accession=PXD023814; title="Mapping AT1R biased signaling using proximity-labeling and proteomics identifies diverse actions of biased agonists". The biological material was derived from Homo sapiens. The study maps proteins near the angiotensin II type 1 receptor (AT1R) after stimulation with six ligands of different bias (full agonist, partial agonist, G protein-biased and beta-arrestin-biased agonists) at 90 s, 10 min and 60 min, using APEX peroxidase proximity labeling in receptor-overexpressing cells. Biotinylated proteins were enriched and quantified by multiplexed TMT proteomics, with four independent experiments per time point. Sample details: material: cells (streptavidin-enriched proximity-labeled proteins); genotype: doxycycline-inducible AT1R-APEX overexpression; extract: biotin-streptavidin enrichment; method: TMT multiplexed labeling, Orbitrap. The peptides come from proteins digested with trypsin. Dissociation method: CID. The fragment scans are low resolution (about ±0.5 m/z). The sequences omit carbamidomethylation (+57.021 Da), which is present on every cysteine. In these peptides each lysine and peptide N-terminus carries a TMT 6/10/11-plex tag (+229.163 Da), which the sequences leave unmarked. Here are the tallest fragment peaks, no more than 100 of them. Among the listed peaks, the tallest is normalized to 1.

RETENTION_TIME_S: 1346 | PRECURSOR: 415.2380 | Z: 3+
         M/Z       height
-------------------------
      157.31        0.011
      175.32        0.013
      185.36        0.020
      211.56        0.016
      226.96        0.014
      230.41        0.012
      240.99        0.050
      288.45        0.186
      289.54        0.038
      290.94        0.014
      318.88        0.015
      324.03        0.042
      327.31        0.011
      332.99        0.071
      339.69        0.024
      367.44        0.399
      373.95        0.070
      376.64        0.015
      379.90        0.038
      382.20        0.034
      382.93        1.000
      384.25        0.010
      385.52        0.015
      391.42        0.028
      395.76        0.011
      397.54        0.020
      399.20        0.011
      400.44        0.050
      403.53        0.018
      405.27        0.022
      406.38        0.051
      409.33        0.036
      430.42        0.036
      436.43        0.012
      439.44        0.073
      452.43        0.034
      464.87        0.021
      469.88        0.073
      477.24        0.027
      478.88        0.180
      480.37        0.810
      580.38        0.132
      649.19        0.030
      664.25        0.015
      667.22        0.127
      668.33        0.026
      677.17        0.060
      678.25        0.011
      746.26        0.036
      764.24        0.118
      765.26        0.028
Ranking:
- HLPSYELR (prob. 99%)
PTMs: only the fixed ones; Chemical formula: C54[13C]4H91N14[15N]O15; Explained intensity: 76%; Backbone bonds with an ion: 5 of 7; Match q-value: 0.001; Specificity: one end was not made by the enzyme
Assignments:
  382.93 y6^2
  480.37 b2
  367.44 b1
  288.45 y2
  478.88 b6^2
  580.38 y4
  667.22 y5
  764.24 y6
  439.44 y7^2
  332.99 b4^2
  452.43 a2
  765.26 y6+i
  668.33 y5+i